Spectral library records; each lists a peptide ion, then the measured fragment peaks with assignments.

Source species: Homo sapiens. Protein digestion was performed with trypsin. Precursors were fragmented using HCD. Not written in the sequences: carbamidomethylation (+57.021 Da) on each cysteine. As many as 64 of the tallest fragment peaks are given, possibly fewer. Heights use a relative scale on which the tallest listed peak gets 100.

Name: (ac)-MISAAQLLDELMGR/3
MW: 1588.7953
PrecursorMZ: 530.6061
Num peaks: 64
101.071 11 imm. Q
102.055 11 imm. E
104.053 23 imm. M
110.072 19
115.087 3 int. AA-CO
120.081 20
129.102 9
130.086 4
131.082 8 int. SA-CO
137.117 9
143.081 4 int. AA
146.063 16 a1
147.113 4
158.092 4 y1-NH3
159.076 15 int. SA
174.058 16 b1
175.119 18 y1
183.113 11 int. IS-H2O
195.087 4
196.873 33
197.129 4
200.102 15 int. AQ
201.123 12 int. IS
217.082 4 int. DE-CO
227.175 3 int. LL
228.134 3
229.118 4 int. LD
230.113 8 int. SAA
232.140 12 y2
239.114 12
242.149 4 int. QL
243.133 4 int. EL
245.077 12 int. DE
247.139 9
254.150 8
261.156 8
271.140 7 int. AAQ
271.176 3
287.142 16 b2
288.202 17
340.161 3
356.163 18 b3-H2O
358.170 11 int. SAAQ
363.180 24 y3
374.174 3 b3
427.200 27 b4-H2O
437.258 3
445.211 3 b4
454.228 3
471.255 15
476.264 30 y4
512.226 3
516.248 8 b5
584.340 3
587.298 8 y5-H2O
605.307 42 y5
607.320 9
720.334 100 y6
833.417 52 y7
841.370 4
946.501 37 y8
1057.530 4 y9-NH3
1074.555 5 y9
1145.602 3 y10
Probability: 0.99

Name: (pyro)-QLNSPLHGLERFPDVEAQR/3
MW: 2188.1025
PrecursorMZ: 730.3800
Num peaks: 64
110.072 12 imm. H
120.081 7 imm. F
129.103 5
174.087 5 int. NS-CO
175.119 16 y1
183.150 7
197.129 12 a2
202.082 5 int. NS
214.119 7
225.123 11 b2
339.166 24 b3
374.214 17 y3
381.176 9
398.203 10 a4
407.707 5 y7++
408.188 27 b4-H2O
426.198 21 b4
503.258 4 y4
505.241 13 b5-H2O
518.599 20
518.934 25
523.251 6 b5
559.292 12 y9++
569.778 5
582.645 4
588.645 23
588.979 28
602.326 42 y5
614.824 12 b11++
617.656 17 y16+++
623.812 9 y10++
649.999 5
655.670 7 y17+++
674.362 5
680.352 10 y11++
688.360 7 b12++
697.021 4
708.866 100 y12++
717.354 6 y6
718.693 5
724.371 20 prec-H2O+++
724.704 42 prec-NH3+++
745.399 9 a7
772.413 5
773.396 19 b7
777.394 69 y13++
794.398 19 b14++
814.406 24 y7
830.419 5 b8
833.936 18 y14++
871.478 8
873.950 5 y15-NH3++
882.464 72 y15++
908.455 7 b16++
908.956 9 b16++ isotope
925.983 13 y16++
943.501 4 b9
944.486 6
952.462 6
961.475 8 y8
983.008 5 y17++
983.494 4
1008.507 4
1162.605 4
Probability: 0.99

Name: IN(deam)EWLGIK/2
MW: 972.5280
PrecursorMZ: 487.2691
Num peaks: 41
111.093 1
117.151 1
120.081 1
129.102 12 y1-H2O
130.064 2
130.086 9 y1-NH3
147.112 16 y1
159.091 5 imm. W
160.453 1
169.098 2
185.941 2
205.382 2
211.108 3 b2-H2O
217.081 3 int. N(deam)E-CO
229.117 9 b2
242.186 2 y2-H2O
245.076 3 int. N(deam)E
250.263 2
260.195 5 y2
263.731 2
300.170 4 int. WL
317.217 31 y3
330.164 3 a3
357.191 9 int. WLG
430.302 22 y4
431.154 8 int. N(deam)EW
442.277 3
498.234 4
499.222 3
544.239 5 b4
601.258 12
612.300 2
616.378 35 y5
650.117 3
714.347 5 b6
727.411 4 y6-H2O
745.421 21 y6
842.429 4 y7-H2O
843.427 9 y7-NH3
859.459 10
860.448 100 y7
Probability: 0.99